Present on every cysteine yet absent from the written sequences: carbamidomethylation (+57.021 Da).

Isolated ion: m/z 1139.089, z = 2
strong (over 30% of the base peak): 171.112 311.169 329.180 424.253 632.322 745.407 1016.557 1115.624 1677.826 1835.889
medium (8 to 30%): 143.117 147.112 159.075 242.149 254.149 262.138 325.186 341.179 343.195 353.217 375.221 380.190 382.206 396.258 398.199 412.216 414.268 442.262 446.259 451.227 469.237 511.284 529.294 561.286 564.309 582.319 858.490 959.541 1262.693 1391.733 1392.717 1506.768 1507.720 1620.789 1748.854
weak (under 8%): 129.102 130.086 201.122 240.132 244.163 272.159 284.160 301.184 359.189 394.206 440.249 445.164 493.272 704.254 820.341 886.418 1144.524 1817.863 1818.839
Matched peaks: y1 147.112, y2 262.138, y3 375.221, y4 446.259, y5 561.286, y6 632.322, y7 745.407, y8 858.490, y9 959.541, y10 1016.557, y11 1115.624, y12 1262.693, y13 1391.733, y14 1506.768, y15 1620.789, y16 1677.826, y17 1748.854, y18 1835.889, b2 171.112, b3 242.149, b4 329.180, b5 442.262, b6 529.294, b10 886.418, y1-H2O 129.102, y1-NH3 130.086, b4-H2O 311.169, b5-H2O 424.253, b6-H2O 511.284, b7-H2O 582.319, b12-H2O 1144.524, a2 143.117, a4 301.184, a5 414.268, int AS 159.075, int SI 201.122, int ASI-H2O 254.149, int ASI 272.159, int ASIS 359.189
Potential peptides:
1. AVASISAGNDEFVGTLIADAIDK (confidence 99%)
Modified residues: none; Chemical formula: C99H161N25O36; Intensity explained: 81%; From protein: RuBisCO large subunit-binding protein subunit alpha, chloroplastic (AXG93_509s1240, A0A176WBB0); Location: 209-231

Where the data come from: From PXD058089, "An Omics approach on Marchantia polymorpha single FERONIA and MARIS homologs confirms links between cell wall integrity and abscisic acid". Taxonomy: Marchantia polymorpha. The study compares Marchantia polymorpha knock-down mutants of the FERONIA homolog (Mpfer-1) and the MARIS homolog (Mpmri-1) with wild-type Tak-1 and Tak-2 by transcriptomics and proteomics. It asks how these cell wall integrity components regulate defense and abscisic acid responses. The sample: run type: fraction series; material: thallus with rhizoids; pooled conditions: Tak-1, Tak-2, Mpfer-1, Mpmri-1; extract: strong cation exchange fractionation; fraction: SCX fraction 5. Protease used: trypsin. Fragment spectra were generated by HCD and measured on Q Exactive Plus.